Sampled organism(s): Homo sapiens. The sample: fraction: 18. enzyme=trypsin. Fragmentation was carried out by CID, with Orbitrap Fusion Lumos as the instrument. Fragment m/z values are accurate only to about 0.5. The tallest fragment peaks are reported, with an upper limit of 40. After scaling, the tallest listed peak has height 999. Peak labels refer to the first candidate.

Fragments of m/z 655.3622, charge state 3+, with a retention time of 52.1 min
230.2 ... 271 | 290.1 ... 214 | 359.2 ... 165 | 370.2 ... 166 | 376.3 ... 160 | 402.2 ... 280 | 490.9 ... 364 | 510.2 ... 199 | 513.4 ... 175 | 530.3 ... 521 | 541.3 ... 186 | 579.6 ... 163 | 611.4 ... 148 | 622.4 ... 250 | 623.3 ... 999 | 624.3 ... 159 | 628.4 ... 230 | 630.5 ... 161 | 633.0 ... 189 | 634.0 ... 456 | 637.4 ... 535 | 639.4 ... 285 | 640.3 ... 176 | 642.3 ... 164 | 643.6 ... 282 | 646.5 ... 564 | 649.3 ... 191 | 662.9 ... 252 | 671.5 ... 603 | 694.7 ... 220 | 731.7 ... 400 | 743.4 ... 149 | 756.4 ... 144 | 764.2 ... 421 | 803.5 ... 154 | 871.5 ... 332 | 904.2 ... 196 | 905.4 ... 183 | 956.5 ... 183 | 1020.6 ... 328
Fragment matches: y1 +K[+229.1629] at 376.3 | y2 +H at 513.4 | y3 +D at 628.4 | y4 +Q at 756.4 | y5 +D at 871.5 | y7^2+ +K[+229.1629]L at 671.5 | y9^2+ +C[+47.9847]L at 803.5 | b1 +[+229.1629]-E at 359.2 | b2 +C[+47.9847] at 510.2 | b3 +L at 623.3 | b4^2+ +K[+229.1629] at 490.9 | y3-NH3 at 611.4 | b9^3+ or y9-H2O^3+ at 530.3 | b3 isotope at 624.3
ID: [+229.1629]-EC[+47.9847]LK[+229.1629]LDQDHK[+229.1629]
How sure: 90%
Mods: a TMT 6/10/11-plex tag on the N-terminus, trioxidation on C2, a TMT 6/10/11-plex tag on K4 and a TMT 6/10/11-plex tag on K10
Molecular formula: C75[13C]12H145N18[15N]3O27S
Calculated monoisotopic mass: 1963.0653 Da
Explained intensity: 39%
Species: Homo sapiens
Residues the ladder does not order: none